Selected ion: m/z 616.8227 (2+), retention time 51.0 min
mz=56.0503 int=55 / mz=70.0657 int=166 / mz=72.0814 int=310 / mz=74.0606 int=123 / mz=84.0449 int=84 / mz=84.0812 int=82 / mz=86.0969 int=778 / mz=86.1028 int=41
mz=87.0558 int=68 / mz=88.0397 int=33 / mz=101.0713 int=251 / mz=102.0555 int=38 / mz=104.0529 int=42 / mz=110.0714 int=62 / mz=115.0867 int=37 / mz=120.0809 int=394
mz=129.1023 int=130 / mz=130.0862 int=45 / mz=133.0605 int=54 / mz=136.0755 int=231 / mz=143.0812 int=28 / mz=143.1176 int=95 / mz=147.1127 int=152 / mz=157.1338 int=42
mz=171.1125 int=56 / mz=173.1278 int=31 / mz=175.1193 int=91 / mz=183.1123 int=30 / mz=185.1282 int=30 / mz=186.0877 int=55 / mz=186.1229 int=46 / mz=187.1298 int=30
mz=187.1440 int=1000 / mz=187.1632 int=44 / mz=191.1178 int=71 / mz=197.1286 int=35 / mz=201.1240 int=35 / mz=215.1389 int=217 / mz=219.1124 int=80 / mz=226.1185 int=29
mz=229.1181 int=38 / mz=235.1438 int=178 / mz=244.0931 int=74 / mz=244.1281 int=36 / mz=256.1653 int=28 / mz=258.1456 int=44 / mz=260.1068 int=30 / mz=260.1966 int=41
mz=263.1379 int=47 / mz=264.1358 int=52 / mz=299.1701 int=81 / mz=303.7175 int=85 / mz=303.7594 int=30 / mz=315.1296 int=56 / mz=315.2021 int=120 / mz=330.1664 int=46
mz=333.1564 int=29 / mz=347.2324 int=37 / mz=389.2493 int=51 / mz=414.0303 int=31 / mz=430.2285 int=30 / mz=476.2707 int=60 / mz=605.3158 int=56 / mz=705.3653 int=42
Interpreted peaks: y1 = 147.11 | y2 = 260.20 | y3 = 347.23 | y4 = 476.27 | y5 = 605.32 | b2 = 215.14 | b3 = 330.17 | y1-H2O = 129.10 | y1-NH3 = 130.09 | b2-H2O = 197.13 | a1 = 74.06 | a2 = 187.14 | int(AV-CO) = 143.12 | int(AV) = 171.11 | int(SL-CO) = 173.13 | int(SL-H2O) = 183.11 | int(SL) = 201.12 | int(LD) = 229.12 | int(DQ) = 244.09 | int(QAV) = 299.17 | int(DQA) = 315.13 | immonium V = 72.08 | immonium E-H2O = 84.04 | immonium K-NH3 = 84.08 | immonium L/I = 86.10 | immonium D = 88.04 | immonium Q = 101.07 | immonium E = 102.06
Assignment: TLDQAVEESLK - 0.99
Chemical formula: C52H89N13O21 | Theoretical neutral mass: 1231.6296 Da | Precursor error: +1.0 ppm | Matched intensity: 61% | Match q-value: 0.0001 | Neutral mass: 1231.631 Da

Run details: The sample originates from Fructobacillus tropaeoli. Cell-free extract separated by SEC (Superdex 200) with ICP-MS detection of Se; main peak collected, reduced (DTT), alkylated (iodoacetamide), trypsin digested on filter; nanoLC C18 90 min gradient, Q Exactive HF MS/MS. Sample conditions: strain: CRL 2034; material: cell-free extract; medium: MRSf; time: 24 h growth; extract: size-exclusion chromatography selenium peak fraction, trypsin digest. The peptides result from digestion with trypsin. The mass spectrometer used was Q Exactive HF, with HCD as the fragmentation method.